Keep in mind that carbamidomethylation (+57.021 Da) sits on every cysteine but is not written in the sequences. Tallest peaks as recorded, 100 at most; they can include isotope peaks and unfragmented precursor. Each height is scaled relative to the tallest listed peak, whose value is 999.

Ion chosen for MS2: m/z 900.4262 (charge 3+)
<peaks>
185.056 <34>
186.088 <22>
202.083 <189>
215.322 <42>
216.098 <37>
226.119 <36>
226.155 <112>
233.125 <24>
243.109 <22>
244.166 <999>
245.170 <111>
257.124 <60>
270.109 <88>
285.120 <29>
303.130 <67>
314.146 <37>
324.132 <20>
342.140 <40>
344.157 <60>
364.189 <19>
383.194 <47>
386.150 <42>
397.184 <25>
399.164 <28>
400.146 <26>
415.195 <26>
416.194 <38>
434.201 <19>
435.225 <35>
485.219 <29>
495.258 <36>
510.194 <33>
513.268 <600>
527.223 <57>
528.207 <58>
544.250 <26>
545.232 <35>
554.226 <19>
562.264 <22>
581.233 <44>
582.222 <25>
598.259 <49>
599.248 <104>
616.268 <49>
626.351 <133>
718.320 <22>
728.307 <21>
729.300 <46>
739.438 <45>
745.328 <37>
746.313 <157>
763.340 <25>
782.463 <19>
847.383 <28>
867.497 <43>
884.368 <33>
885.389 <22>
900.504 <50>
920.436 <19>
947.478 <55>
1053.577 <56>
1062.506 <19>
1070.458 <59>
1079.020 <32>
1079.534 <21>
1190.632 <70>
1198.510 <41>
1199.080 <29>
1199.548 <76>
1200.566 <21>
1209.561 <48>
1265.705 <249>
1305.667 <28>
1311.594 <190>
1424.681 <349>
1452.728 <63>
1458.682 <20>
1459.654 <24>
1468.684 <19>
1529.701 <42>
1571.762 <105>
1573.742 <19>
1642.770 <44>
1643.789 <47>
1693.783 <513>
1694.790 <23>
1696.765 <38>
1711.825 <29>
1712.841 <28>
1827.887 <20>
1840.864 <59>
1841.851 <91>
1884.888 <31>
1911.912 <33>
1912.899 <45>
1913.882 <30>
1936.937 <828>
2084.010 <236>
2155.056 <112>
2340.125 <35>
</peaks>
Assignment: SNTGGQAFPQCVFDHWQILPGDPK
Confidence: near certain
Other candidates: none
Mods: only the fixed ones
Molecular formula: C121H175N33O36S
Monoisotopic mass: 2698.2598 Da
Error: -1.1 ppm
Bond coverage: 16 of 23
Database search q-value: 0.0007
Organism: Danio rerio
Order not fixed by the main ion series: S1-N2, G5-Q6, P9-Q10, C11-V12, P20-D22, P23-K24
Annotation:
  244.166 y2
  513.268 y5
  626.351 y6
  739.438 y7
  867.497 y8
  1053.577 y9
  1190.632 y10
  1305.667 y11
  1452.728 y12
  1711.825 y14
  1936.937 y16
  2084.010 y17
  2155.056 y18
  2340.125 y20
  1199.080 y21++
  202.083 b2
  303.130 b3
  545.232 b6
  616.268 b7
  763.340 b8
  226.155 y2-H2O
  495.258 y5-H2O
  185.056 b2-NH3
  285.120 b3-H2O
  342.140 b4-H2O
  399.164 b5-H2O
  400.146 b5-NH3
  527.223 b6-H2O
  528.207 b6-NH3
  598.259 b7-H2O
  599.248 b7-NH3
  745.328 b8-H2O
  746.313 b8-NH3
  186.088 internal-GQ
  216.098 internal-NT
  226.119 internal-PQ
  243.109 internal-GGQ
  257.124 internal-GQA
  270.109 internal-PGD
  314.146 internal-GGQA
  344.157 internal-TGGQ
  383.194 internal-LPGD
  386.150 internal-PQC
  485.219 internal-PQCV
  245.170 y2 isotope
  1712.841 y14 isotope

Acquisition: Origin (species): Danio rerio. Conditions of this sample: material: regenerating mandible tissue. Peptides were generated by digestion with trypsin. Spectra were acquired on Q Exactive HF. Peaks come from MaxQuant's processed lists, in which most multiply charged fragments are given as 1+.